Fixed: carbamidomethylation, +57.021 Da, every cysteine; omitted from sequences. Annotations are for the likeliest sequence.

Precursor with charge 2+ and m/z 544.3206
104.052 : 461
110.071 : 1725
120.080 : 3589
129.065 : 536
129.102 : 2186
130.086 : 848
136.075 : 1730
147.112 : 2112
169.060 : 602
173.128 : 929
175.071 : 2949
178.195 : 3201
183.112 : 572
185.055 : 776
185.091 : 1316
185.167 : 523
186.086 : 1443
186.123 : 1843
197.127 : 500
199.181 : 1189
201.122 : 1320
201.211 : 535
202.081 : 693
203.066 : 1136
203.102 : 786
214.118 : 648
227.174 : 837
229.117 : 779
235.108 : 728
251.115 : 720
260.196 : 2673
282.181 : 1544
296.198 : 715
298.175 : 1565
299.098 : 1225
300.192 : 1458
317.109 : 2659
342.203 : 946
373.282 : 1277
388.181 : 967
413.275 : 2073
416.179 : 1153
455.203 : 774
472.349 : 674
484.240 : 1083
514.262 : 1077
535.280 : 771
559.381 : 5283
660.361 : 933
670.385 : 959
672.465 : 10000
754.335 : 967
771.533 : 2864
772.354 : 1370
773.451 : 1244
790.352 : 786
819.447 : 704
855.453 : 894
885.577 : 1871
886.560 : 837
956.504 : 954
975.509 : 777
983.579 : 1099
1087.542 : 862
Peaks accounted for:
ion	m/z
y1 +K	147.112
y2 +I	260.196
y3 +I	373.282
y4 +V	472.349
y5 +S	559.381
y6 +L	672.465
y7 +V	771.533
y8 +N	885.577
b2 +DS	203.066
b3 +N	317.109
b4 +V	416.179
y1-H2O	129.102
y1-NH3	130.086
b2-H2O	185.055
b3-H2O	299.098
a2	175.071
a4	388.181
internal LS-CO	173.128
internal LS-H2O	183.112
internal NV-CO	186.123
internal II-CO	199.181
internal LS	201.122
internal SN	202.081
internal NV	214.118
internal II	227.174
internal VLS-H2O	282.181
internal VLS	300.192
internal LSVI	413.275
Candidate sequences:
* DSNVLSVIIK 0.99
Modified residues: none
Formula: C48H86N12O16
Theoretical neutral mass: 1086.6285 Da
Precursor mass error: -1.7 ppm
Matched intensity: 58%
Backbone bonds with an ion: 8 of 9
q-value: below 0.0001
Source protein: Translation initiation factor IF-2, mitochondrial (MTIF2, P46199)
Residues: 512-521

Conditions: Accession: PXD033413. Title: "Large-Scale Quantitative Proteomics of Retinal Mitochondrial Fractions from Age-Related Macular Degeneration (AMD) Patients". Sample source (organism): Homo sapiens. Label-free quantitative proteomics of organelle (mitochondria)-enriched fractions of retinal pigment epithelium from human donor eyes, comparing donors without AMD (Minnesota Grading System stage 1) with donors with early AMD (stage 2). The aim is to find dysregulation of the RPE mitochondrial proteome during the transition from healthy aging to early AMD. Sample details: material: retinal pigment epithelium, organelle-enriched fraction; clinical group: early AMD (Minnesota Grading System stage 2). Enzyme used for proteolysis: trypsin. The mass spectrometer was Orbitrap Fusion Lumos.